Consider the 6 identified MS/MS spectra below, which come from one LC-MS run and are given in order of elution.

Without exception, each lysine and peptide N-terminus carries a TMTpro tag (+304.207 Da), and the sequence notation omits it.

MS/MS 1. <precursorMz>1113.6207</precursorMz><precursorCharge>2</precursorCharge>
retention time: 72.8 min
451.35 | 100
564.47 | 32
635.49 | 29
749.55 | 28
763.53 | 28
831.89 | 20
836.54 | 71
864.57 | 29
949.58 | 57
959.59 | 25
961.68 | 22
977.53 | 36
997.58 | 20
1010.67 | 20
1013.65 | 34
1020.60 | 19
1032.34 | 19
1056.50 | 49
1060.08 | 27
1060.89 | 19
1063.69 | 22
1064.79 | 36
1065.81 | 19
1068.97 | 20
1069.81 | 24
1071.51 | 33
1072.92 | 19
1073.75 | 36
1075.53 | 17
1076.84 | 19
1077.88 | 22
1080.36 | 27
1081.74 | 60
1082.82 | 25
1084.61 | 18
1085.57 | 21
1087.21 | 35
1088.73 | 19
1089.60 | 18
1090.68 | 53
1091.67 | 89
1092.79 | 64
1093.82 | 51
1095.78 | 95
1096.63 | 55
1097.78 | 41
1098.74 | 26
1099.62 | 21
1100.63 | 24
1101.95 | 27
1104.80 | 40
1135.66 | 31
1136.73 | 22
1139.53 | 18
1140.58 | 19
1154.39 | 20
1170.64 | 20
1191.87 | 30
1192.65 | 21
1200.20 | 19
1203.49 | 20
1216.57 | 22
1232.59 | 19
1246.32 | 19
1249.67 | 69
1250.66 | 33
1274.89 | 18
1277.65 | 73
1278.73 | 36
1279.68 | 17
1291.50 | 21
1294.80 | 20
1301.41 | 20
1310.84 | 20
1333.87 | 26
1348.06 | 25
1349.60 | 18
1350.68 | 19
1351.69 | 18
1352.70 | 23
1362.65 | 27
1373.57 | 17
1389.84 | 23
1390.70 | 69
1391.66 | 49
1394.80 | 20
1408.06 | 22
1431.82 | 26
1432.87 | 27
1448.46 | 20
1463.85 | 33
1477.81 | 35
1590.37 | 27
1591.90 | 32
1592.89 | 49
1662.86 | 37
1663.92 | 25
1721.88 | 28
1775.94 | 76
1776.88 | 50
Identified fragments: 451.35 (y1), 564.47 (y2), 635.49 (y3), 749.55 (y4), 836.54 (y5), 949.58 (y6), 1135.66 (y7), 1249.67 (y8), 1463.85 (y10), 1592.89 (y11), 763.53 (b4), 864.57 (b5), 977.53 (b6), 1091.67 (b7), 1277.65 (b8), 1390.70 (b9), 1477.81 (b10), 1591.90 (b11), 1662.86 (b12), 1775.94 (b13), 959.59 (b6-H2O), 1104.80 (prec-H2O(2+)), 1092.79 (b7 iso1), 1136.73 (y7 iso1), 1250.66 (y8 iso1), 1278.73 (b8 iso1), 1391.66 (b9 iso1), 1663.92 (b12 iso1), 1776.88 (b13 iso1)
Matches:
- NQSETLNWLSNAIK: 0.99
Share of listed intensity explained: 42%
Source protein: Cytoskeleton-associated protein 5 (CKAP5, Q14008)
Residues: 731-744

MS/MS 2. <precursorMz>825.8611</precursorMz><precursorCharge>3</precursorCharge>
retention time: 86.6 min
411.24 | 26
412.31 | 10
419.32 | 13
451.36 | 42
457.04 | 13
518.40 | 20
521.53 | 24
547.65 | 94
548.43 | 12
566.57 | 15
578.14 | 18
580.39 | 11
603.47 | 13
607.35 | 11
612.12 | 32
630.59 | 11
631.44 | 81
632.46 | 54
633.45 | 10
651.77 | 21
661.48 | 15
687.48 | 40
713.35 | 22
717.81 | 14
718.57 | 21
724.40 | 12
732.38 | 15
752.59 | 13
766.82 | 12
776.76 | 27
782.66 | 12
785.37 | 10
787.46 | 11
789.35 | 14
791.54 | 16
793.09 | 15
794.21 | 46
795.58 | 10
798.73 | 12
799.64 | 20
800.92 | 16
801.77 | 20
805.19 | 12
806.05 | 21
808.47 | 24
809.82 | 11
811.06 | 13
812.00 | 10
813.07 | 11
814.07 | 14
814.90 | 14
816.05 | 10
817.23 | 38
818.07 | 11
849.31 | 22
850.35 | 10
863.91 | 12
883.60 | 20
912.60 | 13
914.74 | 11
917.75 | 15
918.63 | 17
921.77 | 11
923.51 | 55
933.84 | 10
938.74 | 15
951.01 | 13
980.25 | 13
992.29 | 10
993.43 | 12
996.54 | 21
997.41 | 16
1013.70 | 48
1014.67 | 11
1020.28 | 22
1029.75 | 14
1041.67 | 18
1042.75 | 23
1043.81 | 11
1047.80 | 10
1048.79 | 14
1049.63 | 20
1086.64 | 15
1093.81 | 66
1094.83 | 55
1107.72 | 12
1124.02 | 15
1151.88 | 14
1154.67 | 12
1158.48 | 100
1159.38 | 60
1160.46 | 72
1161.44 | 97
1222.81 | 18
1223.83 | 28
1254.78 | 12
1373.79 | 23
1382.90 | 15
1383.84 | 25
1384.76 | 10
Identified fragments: 451.36 (y1), 883.60 (y2), 996.54 (y3), 1093.81 (y4), 547.65 (y4(2+)), 1222.81 (y5), 612.12 (y5(2+)), 782.66 (y8(2+)), 923.51 (y11(2+)), 419.32 (b1), 518.40 (b2), 631.44 (b3), 799.64 (b5), 912.60 (b6), 1041.67 (b7), 521.53 (b7(2+)), 1154.67 (b8), 578.14 (b8(2+)), 1382.90 (b10), 603.47 (a3), 997.41 (y3 iso1), 1094.83 (y4 iso1)
Matches:
- NVIPALELVEPIKK: 0.99
Share of listed intensity explained: 30%
Source protein: Prosaposin (PSAP, P07602)
Residues: 291-304

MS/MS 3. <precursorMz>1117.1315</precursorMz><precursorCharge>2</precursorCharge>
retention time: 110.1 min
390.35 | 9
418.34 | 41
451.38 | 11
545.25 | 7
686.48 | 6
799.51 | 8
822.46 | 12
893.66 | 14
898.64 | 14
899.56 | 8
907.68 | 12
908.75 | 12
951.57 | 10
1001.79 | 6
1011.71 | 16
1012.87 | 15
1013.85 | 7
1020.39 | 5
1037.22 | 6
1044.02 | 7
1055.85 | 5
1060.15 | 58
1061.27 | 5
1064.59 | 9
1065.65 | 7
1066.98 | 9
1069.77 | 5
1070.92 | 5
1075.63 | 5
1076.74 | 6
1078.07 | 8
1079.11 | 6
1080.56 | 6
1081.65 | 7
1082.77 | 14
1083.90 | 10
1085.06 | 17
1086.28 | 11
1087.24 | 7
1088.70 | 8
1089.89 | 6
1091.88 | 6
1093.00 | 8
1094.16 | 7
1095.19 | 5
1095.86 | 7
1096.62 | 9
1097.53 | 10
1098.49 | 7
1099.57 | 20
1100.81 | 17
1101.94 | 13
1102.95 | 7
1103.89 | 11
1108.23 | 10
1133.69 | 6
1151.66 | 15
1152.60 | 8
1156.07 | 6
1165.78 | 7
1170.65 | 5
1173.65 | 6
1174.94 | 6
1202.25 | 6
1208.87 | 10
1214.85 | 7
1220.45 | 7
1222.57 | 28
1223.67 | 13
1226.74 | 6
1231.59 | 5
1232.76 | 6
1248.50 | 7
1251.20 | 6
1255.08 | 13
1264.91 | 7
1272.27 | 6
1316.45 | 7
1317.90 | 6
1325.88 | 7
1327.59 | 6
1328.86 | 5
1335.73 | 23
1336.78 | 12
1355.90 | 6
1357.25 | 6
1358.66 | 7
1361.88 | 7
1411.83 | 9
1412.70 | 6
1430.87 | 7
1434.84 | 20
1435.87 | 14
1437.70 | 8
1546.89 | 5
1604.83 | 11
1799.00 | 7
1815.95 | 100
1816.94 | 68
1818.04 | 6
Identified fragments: 545.25 (y5), 822.46 (y7), 951.57 (y8), 1064.59 (y9), 1151.66 (y10), 1222.57 (y11), 1335.73 (y12), 1434.84 (y13), 1604.83 (y15), 1815.95 (y17), 908.75 (y17(2+)), 418.34 (b1), 686.48 (b4), 799.51 (b5), 898.64 (b6), 1011.71 (b7), 1082.77 (b8), 1411.83 (b11), 1133.69 (y10-H2O), 1799.00 (y17-NH3), 1264.91 (b10-H2O), 390.35 (a1), 1108.23 (prec-H2O(2+)), 899.56 (b6 iso1), 1083.90 (b8 iso1), 1152.60 (y10 iso1), 1223.67 (y11 iso1), 1336.78 (y12 iso1), 1412.70 (b11 iso1), 1435.87 (y13 iso1), 1816.94 (y17 iso1)
Matches:
- LPNGLVIASLENYSPVSR: 0.99
Share of listed intensity explained: 48%
Source protein: Cytochrome b-c1 complex subunit 2, mitochondrial (UQCRC2, P22695)
Residues: 43-60

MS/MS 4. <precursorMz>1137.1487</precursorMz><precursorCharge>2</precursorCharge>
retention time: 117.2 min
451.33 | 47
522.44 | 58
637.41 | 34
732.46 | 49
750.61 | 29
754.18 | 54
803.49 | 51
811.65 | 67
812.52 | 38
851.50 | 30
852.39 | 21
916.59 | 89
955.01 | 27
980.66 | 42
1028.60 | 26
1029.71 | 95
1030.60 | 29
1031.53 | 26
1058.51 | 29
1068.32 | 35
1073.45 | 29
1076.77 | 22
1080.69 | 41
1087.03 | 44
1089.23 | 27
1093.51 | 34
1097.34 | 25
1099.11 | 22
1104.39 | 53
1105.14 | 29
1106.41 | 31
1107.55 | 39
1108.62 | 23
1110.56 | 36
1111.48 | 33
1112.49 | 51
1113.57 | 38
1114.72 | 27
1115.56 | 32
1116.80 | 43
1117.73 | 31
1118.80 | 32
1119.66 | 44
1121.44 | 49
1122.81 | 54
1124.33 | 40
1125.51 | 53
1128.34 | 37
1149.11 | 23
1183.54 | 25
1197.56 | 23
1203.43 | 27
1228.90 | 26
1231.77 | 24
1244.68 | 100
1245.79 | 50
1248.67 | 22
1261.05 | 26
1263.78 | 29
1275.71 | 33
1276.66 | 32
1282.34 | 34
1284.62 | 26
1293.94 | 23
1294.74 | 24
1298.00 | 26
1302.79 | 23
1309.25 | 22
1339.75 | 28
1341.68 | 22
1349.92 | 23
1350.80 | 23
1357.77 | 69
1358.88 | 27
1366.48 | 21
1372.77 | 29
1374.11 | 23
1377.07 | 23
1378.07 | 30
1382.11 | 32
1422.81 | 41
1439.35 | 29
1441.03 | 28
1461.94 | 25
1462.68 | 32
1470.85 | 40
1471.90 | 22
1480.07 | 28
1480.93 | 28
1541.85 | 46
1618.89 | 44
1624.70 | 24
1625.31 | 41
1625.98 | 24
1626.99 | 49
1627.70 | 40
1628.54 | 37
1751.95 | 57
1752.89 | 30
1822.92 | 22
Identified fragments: 451.33 (y1), 522.44 (y2), 637.41 (y3), 750.61 (y4), 851.50 (y5), 980.66 (y6), 1244.68 (y8), 1357.77 (y9), 1470.85 (y10), 1541.85 (y11), 732.46 (b4), 803.49 (b5), 916.59 (b6), 1029.71 (b7), 1422.81 (b10), 1751.95 (b13), 1822.92 (b14), 1339.75 (y9-H2O), 1275.71 (b9-H2O), 1618.89 (b12-H2O), 1128.34 (prec-H2O(2+)), 1030.60 (b7 iso1), 1245.79 (y8 iso1), 1276.66 (b9-H2O iso1), 1358.88 (y9 iso1), 1471.90 (y10 iso1), 1752.89 (b13 iso1)
Matches:
- NLAEALLTYETLDAK: 0.99
Share of listed intensity explained: 35%
Source protein: ATP-dependent zinc metalloprotease YME1L1 (YME1L1, Q96TA2)
Residues: 745-759

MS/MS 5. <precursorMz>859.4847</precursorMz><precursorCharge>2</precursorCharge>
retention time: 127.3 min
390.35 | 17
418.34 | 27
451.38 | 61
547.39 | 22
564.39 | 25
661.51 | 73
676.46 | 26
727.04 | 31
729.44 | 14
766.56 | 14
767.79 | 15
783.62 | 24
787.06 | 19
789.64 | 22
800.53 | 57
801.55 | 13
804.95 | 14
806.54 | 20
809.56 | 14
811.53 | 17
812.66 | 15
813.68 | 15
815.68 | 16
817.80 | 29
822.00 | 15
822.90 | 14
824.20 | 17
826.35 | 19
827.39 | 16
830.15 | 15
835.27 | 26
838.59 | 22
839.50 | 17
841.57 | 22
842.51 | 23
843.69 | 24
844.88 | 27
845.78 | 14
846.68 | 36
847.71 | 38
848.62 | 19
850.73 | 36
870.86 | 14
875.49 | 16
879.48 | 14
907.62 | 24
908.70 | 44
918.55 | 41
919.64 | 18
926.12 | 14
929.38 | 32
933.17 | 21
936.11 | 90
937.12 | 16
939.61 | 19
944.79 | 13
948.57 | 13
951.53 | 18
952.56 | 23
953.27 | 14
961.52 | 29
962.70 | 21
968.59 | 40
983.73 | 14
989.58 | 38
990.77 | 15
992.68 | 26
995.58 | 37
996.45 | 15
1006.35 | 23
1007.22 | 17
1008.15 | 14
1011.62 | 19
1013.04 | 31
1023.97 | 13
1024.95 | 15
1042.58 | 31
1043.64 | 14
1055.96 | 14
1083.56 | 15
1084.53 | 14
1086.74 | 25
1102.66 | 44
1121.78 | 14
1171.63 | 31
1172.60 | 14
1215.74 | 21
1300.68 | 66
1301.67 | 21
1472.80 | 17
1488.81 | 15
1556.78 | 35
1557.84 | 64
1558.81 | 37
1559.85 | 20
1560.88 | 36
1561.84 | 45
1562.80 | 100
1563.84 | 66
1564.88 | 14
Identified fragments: 729.44 (y6), 800.53 (y7), 929.38 (y8), 1042.58 (y9), 1171.63 (y10), 1300.68 (y11), 418.34 (b1), 547.39 (b2), 676.46 (b3), 918.55 (b5), 989.58 (b6), 1102.66 (b7), 1215.74 (b8), 1472.80 (b10), 390.35 (a1), 850.73 (prec-H2O(2+)), 801.55 (y7 iso1), 919.64 (b5 iso1), 990.77 (b6 iso1), 1043.64 (y9 iso1), 1172.60 (y10 iso1), 1301.67 (y11 iso1)
Matches:
- IEELEALLQEAR: 0.99
Share of listed intensity explained: 24%
Source protein: Kinesin-like protein KIF20A (KIF20A, O95235)
Residues: 648-659

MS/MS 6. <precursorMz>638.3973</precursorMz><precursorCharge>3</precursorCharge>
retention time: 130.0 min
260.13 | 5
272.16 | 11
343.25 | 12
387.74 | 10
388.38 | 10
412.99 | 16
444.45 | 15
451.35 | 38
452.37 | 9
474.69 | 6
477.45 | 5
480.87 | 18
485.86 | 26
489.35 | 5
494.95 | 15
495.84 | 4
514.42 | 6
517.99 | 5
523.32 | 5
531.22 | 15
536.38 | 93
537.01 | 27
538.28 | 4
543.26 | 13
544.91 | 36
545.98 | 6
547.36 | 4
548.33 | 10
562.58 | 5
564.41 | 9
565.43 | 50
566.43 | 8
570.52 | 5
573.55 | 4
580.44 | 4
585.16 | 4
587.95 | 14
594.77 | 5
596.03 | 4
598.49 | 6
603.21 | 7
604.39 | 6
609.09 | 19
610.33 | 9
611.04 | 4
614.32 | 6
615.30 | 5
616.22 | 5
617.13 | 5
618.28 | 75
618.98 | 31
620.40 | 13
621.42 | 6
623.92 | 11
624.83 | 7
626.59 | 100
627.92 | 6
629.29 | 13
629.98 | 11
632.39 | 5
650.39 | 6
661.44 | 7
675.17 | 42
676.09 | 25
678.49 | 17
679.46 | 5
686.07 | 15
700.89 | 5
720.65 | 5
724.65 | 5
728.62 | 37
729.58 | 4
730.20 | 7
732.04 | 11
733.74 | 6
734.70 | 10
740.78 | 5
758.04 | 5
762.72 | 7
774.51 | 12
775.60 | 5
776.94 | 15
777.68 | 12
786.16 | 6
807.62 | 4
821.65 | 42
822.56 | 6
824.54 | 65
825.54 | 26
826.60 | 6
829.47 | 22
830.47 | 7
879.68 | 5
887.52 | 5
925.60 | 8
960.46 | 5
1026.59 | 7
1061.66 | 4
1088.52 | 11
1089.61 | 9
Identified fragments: 272.16 (y2), 343.25 (y3), 543.26 (y5), 614.32 (y6), 824.54 (y8), 412.99 (y8(2+)), 925.60 (y9), 1026.59 (y10), 570.52 (y11(2+)), 774.51 (b5), 887.52 (b6), 686.07 (b11(2+)), 821.65 (b14(2+)), 536.38 (b8-H2O(2+)), 776.94 (b13-H2O(2+)), 775.60 (b5 iso1), 825.54 (y8 iso1)
Matches:
- SGLLVLTTPLASLAPR: 0.90
Share of listed intensity explained: 25%
Source protein: Bifunctional coenzyme A synthase (COASY, Q13057)
Residues: 6-21

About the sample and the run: The sample analysed here came from Homo sapiens. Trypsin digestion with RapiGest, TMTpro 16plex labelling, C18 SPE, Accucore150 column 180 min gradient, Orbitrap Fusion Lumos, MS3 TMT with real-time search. Sample conditions: strain: HEK293T; material: cultured cells; extract: AHA-labelled newly synthesized proteins, streptavidin enrichment. The digesting enzyme was trypsin. The measurements used Orbitrap Fusion Lumos as the mass spectrometer and CID for fragmentation. Fragment masses are of low resolution, good to about 0.5 m/z.